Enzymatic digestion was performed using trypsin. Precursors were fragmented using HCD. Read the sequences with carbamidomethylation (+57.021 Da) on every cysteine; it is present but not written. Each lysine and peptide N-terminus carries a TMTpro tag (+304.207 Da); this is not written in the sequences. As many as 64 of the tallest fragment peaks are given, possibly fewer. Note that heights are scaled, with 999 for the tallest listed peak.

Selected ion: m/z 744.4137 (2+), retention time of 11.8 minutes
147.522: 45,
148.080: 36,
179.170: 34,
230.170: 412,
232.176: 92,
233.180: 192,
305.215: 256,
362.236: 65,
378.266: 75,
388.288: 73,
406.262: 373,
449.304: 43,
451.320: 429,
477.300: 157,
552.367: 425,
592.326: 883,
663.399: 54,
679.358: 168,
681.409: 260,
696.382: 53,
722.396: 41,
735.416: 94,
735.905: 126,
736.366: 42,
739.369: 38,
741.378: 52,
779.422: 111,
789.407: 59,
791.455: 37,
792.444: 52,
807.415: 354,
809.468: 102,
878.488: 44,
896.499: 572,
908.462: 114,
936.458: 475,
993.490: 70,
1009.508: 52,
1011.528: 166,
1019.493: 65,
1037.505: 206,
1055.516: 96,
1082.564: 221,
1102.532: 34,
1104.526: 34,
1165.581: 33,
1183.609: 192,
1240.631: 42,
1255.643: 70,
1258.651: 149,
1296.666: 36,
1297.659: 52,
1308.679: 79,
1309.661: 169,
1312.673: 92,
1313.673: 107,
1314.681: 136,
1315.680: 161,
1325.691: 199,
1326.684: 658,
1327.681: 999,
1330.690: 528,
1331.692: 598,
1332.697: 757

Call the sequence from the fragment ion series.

The precursor is at m/z 744.4137, its charge is 2+, and its neutral mass is 1486.813 Da.

The y-ion series, read from the C-terminus, with a start of 19.018 (water plus a proton):
y1 451.320: +432.302 = K(+304.21)
y2 552.367: +101.047 = T
y3 681.409: +129.042 = E
y4 809.468: +128.059 = Q
y5 896.499: +87.031 = S
y6 1011.528: +115.029 = D
y7 1082.564: +71.036 = A
Final y -> MH+: 405.26 = T with the terminal +304.21

Series: b; read from: N-terminus; start: a proton (1.007):
b1 406.262: +405.255 = T with the terminal +304.21
b2 477.300: +71.038 = A
b3 592.326: +115.026 = D
b4 679.358: +87.032 = S
b5 807.415: +128.057 = Q
b6 936.458: +129.043 = E
b7 1037.505: +101.047 = T
Gap between the last b ion and the whole peptide (MH+, less water): 432.30 = K(+304.21)

The peptide comes out as TADSQETK, calculated mass 1486.812 Da.

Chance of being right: 99%
Ion assignments: {"b3": 592.326, "y5": 896.499, "b6": 936.458, "y1": 451.320, "y2": 552.367, "b1": 406.262, "b5": 807.415, "y3": 681.409, "tag ion": 305.215, "y7": 1082.564, "b7": 1037.505, "b4": 679.358, "y6": 1011.528, "b2": 477.300, "prec-NH3++": 735.905, "a6": 908.462, "a5": 779.422, "y4": 809.468, "a1": 378.266, "b7-H2O": 1019.493, "b5-H2O": 789.407, "y3-H2O": 663.399, "a7": 1009.508, "y4-NH3": 792.444, "y5-H2O": 878.488, "a2": 449.304, "y4-H2O": 791.455}